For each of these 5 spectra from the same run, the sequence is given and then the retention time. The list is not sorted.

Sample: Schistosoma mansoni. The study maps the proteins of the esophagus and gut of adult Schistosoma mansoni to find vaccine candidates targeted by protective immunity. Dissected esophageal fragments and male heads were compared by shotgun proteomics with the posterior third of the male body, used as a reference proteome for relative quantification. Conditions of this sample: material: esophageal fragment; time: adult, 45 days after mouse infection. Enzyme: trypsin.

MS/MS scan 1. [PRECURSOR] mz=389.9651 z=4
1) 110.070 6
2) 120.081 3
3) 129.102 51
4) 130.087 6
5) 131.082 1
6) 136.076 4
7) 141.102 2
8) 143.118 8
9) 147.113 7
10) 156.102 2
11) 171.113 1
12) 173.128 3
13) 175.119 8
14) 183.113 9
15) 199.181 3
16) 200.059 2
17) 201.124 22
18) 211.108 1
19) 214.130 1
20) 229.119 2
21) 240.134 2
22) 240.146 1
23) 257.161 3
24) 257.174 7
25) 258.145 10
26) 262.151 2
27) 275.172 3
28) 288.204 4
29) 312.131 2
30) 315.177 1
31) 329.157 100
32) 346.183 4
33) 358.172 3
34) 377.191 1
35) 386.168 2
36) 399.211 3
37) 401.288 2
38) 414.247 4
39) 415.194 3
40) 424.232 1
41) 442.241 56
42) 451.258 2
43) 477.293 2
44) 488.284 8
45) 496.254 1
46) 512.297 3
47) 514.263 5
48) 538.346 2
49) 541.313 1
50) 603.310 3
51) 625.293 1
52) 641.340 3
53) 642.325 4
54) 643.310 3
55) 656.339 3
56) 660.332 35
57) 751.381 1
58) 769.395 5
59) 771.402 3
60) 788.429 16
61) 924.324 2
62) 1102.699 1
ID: RGDIVDIKGDGGVQK
Certainty: 99%
Alternative assignments: nothing close
Identified fragments:
147.113  y1
275.172  y2
488.284  y5
603.310  y6
660.332  y7
788.429  y8
451.258  y9 2+
214.130  b2
329.157  b3
442.241  b4
541.313  b5
656.339  b6
129.102  y1-H2O
130.087  y1-NH3
257.161  y2-H2O
258.145  y2-NH3
642.325  y7-H2O
643.310  y7-NH3
771.402  y8-NH3
312.131  b3-NH3
424.232  b4-H2O
262.151  b5-H2O 2+
414.247  a4
201.124  int(DI-CO)
229.119  int(DI)
358.172  int(KGDG)
tR = 28.1 min

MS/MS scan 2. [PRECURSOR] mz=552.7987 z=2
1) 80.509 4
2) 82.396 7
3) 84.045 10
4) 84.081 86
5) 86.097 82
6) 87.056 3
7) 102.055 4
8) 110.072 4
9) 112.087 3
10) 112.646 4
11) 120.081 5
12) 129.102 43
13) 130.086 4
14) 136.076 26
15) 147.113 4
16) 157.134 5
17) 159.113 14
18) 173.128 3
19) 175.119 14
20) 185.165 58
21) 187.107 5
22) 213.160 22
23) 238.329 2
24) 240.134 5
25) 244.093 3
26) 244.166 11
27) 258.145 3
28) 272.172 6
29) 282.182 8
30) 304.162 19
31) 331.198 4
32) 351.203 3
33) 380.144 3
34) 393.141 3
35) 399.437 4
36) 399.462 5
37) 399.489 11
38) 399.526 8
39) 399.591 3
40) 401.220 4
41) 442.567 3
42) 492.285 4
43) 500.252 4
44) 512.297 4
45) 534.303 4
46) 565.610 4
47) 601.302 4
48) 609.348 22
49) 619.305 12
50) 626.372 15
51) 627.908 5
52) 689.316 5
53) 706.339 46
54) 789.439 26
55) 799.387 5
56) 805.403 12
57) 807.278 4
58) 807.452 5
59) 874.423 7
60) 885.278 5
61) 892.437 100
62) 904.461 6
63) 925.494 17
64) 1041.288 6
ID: VLSVSSSNSPK
Certainty: 99%
Alternative assignments: nothing close
Identified fragments:
147.113  y1
244.166  y2
331.198  y3
619.305  y6
706.339  y7
805.403  y8
892.437  y9
213.160  b2
129.102  y1-H2O
130.086  y1-NH3
689.316  y7-NH3
874.423  y9-H2O
282.182  b3-H2O
185.165  a2
159.113  int(SV-CO)
187.107  int(SV)
84.081  immonium K-NH3
86.097  immonium L/I
87.056  immonium N
tR = 24.5 min

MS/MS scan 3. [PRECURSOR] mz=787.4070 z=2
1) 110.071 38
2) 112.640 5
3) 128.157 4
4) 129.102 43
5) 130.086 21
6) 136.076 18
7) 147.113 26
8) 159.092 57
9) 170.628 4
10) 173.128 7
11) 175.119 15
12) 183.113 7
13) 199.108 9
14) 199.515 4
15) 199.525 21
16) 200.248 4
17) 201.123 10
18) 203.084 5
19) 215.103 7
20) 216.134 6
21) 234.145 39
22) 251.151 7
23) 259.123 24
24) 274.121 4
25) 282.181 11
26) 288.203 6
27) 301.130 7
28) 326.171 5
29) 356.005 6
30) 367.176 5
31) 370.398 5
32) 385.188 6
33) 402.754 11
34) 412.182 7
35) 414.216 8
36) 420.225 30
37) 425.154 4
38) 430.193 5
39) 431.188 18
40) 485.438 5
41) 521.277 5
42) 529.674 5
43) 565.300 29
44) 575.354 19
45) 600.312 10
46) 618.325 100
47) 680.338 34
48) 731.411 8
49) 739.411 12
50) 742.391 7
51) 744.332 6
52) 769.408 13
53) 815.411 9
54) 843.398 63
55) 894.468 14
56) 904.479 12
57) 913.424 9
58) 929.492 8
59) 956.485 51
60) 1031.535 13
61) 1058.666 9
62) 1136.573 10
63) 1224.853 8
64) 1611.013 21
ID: VDTNLHYIPTWSK
Certainty: 99%
Alternative assignments: nothing close
Identified fragments:
147.113  y1
234.145  y2
420.225  y3
521.277  y4
618.325  y5
731.411  y6
894.468  y7
1031.535  y8
215.103  b2
430.193  b4
680.338  b6
843.398  b7
956.485  b8
129.102  y1-H2O
130.086  y1-NH3
216.134  y2-H2O
600.312  y5-H2O
412.182  b4-H2O
1136.573  b10-H2O
815.411  a7
199.108  int(PT)
251.151  int(LH)
274.121  int(WS)
301.130  int(HY)
367.176  int(PTW-H2O)
385.188  int(PTW)
414.216  int(LHY)
110.071  immonium H
136.076  immonium Y
159.092  immonium W
tR = 48.2 min

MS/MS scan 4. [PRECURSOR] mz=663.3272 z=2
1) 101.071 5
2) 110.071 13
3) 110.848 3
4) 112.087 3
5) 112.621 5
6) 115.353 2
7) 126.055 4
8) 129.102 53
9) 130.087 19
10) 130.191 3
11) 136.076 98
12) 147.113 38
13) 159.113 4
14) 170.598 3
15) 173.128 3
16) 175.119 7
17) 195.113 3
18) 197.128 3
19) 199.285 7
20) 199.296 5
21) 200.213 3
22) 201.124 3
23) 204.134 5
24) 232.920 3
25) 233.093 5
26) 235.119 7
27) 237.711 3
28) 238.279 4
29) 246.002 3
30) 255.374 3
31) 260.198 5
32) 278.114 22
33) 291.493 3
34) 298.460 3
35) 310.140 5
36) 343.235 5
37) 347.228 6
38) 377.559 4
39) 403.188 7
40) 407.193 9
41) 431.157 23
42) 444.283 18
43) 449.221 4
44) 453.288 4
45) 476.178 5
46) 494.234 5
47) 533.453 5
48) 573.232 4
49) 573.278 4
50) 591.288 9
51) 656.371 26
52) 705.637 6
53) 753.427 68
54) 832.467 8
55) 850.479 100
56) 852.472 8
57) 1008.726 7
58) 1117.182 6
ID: (pyro)-QSYNPPHTASIK
Certainty: 99%
Alternative assignments: nothing close
Identified fragments:
147.113  y1
260.198  y2
347.228  y3
656.371  y6
753.427  y7
850.479  y8
476.178  b4
573.232  b5
129.102  y1-H2O
130.087  y1-NH3
832.467  y8-H2O
173.128  int(SI-CO)
195.113  int(PP)
201.124  int(SI)
235.119  int(PH)
278.114  int(YN)
494.234  int(PHTAS)
591.288  int(PPHTAS)
101.071  immonium Q
110.071  immonium H
136.076  immonium Y
tR = 32.3 min

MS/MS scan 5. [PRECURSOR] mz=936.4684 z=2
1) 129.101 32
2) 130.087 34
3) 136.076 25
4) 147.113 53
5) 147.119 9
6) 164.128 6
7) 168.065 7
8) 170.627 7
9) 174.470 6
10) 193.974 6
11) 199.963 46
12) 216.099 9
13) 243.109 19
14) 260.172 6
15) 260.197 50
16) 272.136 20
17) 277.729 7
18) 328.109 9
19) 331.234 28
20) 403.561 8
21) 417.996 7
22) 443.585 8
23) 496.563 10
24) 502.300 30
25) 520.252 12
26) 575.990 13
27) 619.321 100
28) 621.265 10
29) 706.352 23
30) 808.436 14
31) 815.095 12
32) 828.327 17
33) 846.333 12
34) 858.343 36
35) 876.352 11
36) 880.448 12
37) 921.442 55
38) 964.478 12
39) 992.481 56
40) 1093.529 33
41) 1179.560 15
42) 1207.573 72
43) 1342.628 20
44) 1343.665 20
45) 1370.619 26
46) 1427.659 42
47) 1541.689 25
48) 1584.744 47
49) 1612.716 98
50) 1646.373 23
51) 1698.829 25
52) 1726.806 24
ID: RDTFVSSQATNYGNALK
Certainty: 99%
Alternative assignments: nothing close
Identified fragments:
147.113  y1
260.197  y2
331.234  y3
502.300  y5
880.448  y8
272.136  b2
520.252  b4
619.321  b5
706.352  b6
921.442  b8
992.481  b9
1093.529  b10
1207.573  b11
1427.659  b13
1541.689  b14
130.087  y1-NH3
216.099  int(SQ)
243.109  int(GNA)
136.076  immonium Y
tR = 39.3 min